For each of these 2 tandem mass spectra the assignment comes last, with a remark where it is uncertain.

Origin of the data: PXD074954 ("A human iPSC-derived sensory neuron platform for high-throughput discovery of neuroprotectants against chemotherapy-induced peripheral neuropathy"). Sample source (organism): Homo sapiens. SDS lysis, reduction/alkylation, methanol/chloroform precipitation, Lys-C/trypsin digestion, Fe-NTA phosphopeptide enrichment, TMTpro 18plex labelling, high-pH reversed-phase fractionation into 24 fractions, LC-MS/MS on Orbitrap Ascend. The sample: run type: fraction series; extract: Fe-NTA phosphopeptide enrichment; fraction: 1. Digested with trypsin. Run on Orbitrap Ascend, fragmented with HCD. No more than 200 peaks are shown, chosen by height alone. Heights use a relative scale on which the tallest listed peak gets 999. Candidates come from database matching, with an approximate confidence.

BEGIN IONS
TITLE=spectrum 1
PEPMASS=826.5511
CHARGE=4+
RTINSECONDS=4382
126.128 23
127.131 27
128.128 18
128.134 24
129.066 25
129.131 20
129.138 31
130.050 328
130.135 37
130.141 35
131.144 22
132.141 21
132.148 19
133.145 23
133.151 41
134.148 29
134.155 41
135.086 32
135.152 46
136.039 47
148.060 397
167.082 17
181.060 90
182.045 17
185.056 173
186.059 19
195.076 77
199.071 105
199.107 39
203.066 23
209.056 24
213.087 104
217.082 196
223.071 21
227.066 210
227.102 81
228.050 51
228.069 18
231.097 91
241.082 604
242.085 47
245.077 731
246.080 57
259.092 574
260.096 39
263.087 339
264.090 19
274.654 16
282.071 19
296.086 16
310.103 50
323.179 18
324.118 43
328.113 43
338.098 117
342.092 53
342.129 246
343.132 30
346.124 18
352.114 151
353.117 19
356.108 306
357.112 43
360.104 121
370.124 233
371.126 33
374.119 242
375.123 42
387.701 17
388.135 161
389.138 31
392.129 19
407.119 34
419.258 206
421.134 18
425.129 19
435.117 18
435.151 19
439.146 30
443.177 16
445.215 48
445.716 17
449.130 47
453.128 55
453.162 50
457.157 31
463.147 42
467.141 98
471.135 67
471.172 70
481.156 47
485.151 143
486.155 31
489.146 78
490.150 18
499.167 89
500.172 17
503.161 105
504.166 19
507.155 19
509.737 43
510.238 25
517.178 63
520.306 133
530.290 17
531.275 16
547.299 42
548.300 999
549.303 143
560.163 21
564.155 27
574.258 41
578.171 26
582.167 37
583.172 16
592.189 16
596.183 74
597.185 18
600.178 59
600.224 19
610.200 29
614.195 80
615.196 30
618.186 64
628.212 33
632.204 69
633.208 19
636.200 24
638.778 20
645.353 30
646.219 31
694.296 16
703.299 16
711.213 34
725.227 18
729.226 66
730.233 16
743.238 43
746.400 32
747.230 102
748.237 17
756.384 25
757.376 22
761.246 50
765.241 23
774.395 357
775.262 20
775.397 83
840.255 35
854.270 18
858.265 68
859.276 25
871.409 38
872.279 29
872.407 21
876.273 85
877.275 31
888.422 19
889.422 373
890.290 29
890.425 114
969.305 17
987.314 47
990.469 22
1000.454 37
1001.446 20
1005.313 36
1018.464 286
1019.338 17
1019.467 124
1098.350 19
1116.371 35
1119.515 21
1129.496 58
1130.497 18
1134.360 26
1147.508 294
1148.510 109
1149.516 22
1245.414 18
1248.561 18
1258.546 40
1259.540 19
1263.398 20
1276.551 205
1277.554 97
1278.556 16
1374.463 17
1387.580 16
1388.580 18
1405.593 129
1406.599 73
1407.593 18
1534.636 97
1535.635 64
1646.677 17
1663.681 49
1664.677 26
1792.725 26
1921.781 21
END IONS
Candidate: (+304.21)-NEPEDEEEEEEEEDEDEEEEDEDE (prob. 99%)
Elemental formula: C122[13C]7H184N26[15N]2O73; Matched intensity: 69%
Matched peaks:
y1+ 148.060
y2+ 263.087
y3+ 392.129
y4+ 507.155
y5+ 636.200
y6+ 765.241
b1+ 419.258
b2+ 548.300
b3+ 645.353
b4+ 774.395
b5+ 889.422
b6+ 1018.464
b7+ 1147.508
b8+ 1276.551
b9+ 1405.593
b10+ 1534.636
b11+ 1663.681
b12+ 1792.725
y1-H2O+ 130.050
y2-H2O+ 245.077
y3-H2O+ 374.119
y4-H2O+ 489.146
y5-H2O+ 618.186
y6-H2O+ 747.230
y7-H2O+ 876.273
y8-H2O+ 1005.313
b2-H2O+ 530.290
b2-NH3+ 531.275
b4-H2O+ 756.384
b4-NH3+ 757.376
b5-H2O+ 871.409
b6-H2O+ 1000.454
b7-H2O+ 1129.496
b8-H2O+ 1258.546
b9-H2O+ 1387.580
a2+ 520.306
a4+ 746.400
a6+ 990.469
a7+ 1119.515
a8+ 1248.561
internal EP-CO 199.107
internal EP 227.102
internal EE-CO 231.097
internal EE-H2O 241.082
internal EE 259.092
internal PED-H2O 324.118
internal DED-H2O 342.092
internal PED 342.129
internal DED 360.104
internal EEE-H2O 370.124
internal EEE 388.135
internal EPED 471.172
internal EDEE 503.161
internal EEEE 517.178
reporter ion 126.128
reporter ion 127.131
reporter ion 128.128
reporter ion 128.134
reporter ion 129.131
reporter ion 129.138
reporter ion 130.135
reporter ion 130.141
reporter ion 131.144
reporter ion 132.141
reporter ion 132.148
reporter ion 133.145
reporter ion 133.151
reporter ion 134.148
reporter ion 134.155
reporter ion 135.152
internal EE-H2O 13C 242.085
y2-H2O+ 13C 246.080
internal EE 13C 260.096
y2+ 13C 264.090
internal PED 13C 343.132
internal EEE-H2O 13C 371.126
y3-H2O+ 13C 375.123
internal EEE 13C 389.138
y4-H2O+ 13C 490.150
internal EDEE 13C 504.166
b2+ 13C 549.303
y6-H2O+ 13C 748.237
b4+ 13C 775.397
b5-H2O+ 13C 872.407
y7-H2O+ 13C 877.275
b5+ 13C 890.425
b6+ 13C 1019.467
b7-H2O+ 13C 1130.497
b7+ 13C 1148.510
b7+ 13C2 1149.516
b8-H2O+ 13C 1259.540
b8+ 13C 1277.554
b8+ 13C2 1278.556
b9-H2O+ 13C 1388.580
b9+ 13C 1406.599
b9+ 13C2 1407.593
b10+ 13C 1535.635
b11+ 13C 1664.677

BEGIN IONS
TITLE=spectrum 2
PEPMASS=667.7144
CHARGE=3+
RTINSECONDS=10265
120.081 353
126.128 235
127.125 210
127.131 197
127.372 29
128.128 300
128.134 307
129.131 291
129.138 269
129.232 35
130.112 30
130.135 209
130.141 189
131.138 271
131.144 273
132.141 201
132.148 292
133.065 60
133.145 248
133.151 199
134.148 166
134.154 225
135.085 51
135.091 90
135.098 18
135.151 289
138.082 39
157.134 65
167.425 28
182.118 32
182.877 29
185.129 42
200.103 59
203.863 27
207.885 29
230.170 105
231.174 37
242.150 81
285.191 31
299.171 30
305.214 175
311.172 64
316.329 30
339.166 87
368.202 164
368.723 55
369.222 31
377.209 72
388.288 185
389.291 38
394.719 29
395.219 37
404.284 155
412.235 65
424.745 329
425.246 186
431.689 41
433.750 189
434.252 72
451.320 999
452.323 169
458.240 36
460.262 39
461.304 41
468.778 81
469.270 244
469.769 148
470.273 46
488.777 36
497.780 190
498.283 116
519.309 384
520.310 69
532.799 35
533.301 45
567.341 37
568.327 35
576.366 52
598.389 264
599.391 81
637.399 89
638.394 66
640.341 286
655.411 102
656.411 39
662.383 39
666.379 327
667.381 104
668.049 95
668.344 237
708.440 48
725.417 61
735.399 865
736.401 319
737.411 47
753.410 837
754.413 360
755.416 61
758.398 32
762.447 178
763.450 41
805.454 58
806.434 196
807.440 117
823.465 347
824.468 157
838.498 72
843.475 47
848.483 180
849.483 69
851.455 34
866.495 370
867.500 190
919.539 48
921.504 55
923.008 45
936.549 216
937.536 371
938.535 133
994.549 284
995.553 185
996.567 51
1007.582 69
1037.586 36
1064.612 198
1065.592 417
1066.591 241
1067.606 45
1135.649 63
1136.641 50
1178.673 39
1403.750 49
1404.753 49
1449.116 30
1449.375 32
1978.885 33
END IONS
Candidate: (+304.21)-VDFSLAGALN(-17.03)AGFK(+304.21) (prob. 75%)
Matched peaks:
y1+ 451.320
y2+ 598.389
y3+ 655.411
y5+ 823.465
y5++ 412.235
y6+ 936.549
y6++ 468.778
y7+ 1007.582
y8+ 1064.612
y9+ 1135.649
y9++ 568.327
b1+ 404.284
b2+ 519.309
b4+ 753.410
b5+ 866.495
b6+ 937.536
b7+ 994.549
b8+ 1065.592
b9+ 1178.673
b12+ 1403.750
y3-H2O+ 637.399
y4-H2O+ 708.440
y5-NH3+ 806.434
y6-NH3++ 460.262
b4-H2O+ 735.399
b5-H2O+ 848.483
a4+ 725.417
a5+ 838.498
internal LA-CO 157.134
internal LA 185.129
internal AGA 200.103
internal LAG 242.150
internal GALN(-17.03) 339.166
immonium F 120.081
cleaved tag 305.214
reporter ion 126.128
reporter ion 127.125
reporter ion 127.131
reporter ion 128.128
reporter ion 128.134
reporter ion 129.131
reporter ion 129.138
reporter ion 130.135
reporter ion 130.141
reporter ion 131.138
reporter ion 131.144
reporter ion 132.141
reporter ion 132.148
reporter ion 133.145
reporter ion 133.151
reporter ion 134.148
reporter ion 134.154
reporter ion 135.151
y1+ 13C 452.323
b2+ 13C 520.310
y2+ 13C 599.391
y3+ 13C 656.411
b4-H2O+ 13C 736.401
b4+ 13C 754.413
b4+ 13C2 755.416
y5-NH3+ 13C 807.440
y5+ 13C 824.468
b5-H2O+ 13C 849.483
b5+ 13C 867.500
b6+ 13C 938.535
b7+ 13C 995.553
b8+ 13C 1066.591
b12+ 13C 1404.753